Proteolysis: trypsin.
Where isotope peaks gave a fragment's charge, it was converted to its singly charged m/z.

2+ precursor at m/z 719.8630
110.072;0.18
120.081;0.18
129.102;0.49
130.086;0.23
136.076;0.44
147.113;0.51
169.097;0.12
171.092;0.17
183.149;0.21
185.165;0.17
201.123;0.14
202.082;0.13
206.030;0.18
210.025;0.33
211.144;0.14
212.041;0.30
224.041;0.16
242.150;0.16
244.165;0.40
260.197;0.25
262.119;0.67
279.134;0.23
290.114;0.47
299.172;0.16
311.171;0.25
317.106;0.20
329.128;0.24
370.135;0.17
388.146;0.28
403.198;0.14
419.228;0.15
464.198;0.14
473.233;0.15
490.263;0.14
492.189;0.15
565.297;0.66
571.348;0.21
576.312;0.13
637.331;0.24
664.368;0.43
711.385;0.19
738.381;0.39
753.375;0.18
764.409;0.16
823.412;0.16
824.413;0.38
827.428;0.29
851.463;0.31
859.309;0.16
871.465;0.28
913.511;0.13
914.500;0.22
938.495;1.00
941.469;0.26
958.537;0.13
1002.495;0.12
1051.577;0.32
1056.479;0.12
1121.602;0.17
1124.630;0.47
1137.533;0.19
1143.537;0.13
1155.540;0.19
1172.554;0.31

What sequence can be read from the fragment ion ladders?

The precursor is at m/z 719.8630, its charge is 2+, and its neutral mass is 1437.711 Da.

y-ion ladder, read starting at the C-terminus, from H2O plus a proton (19.018):
y1 147.113: +128.095 = K
y? 419.228: +272.115 = unidentified residues
y? 490.263: +71.035 = A
y? 637.331: +147.068 = F
y? 738.381: +101.050 = T
y? 851.463: +113.082 = L/I
y? 938.495: +87.032 = S
y? 1051.577: +113.082 = L/I
Step from the final y ion to the whole peptide (MH+): 387.14 = unidentified residues

b ladder from the N-terminus, baseline proton = 1.007:
b? 202.082: +201.075 = a gap (could be N + S, in either order)
b? 317.106: +115.024 = D
b? 388.146: +71.040 = A

These singly charged ions give only part of the sequence: (201.075 Da)DALSLTFA(272.115 Da)K. Each L may be isoleucine.

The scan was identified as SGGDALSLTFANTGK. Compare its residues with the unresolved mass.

201.075 = SGG (calculated 201.075)
272.115 = NTG (calculated 272.112)
The whole peptide comes to 1437.710 Da, against 1437.711 measured.

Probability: 99%
Explained peaks: y1 = 147.113, y4 = 419.228, y5 = 490.263, y6 = 637.331, y7 = 738.381, y8 = 851.463, y9 = 938.495, y10 = 1051.577, b3 = 202.082, b4 = 317.106, b5 = 388.146, y1-H2O = 129.102, y1-NH3 = 130.086, y5-NH3 = 473.233, b5-H2O = 370.135, b11-H2O = 1002.495, imm(F) = 120.081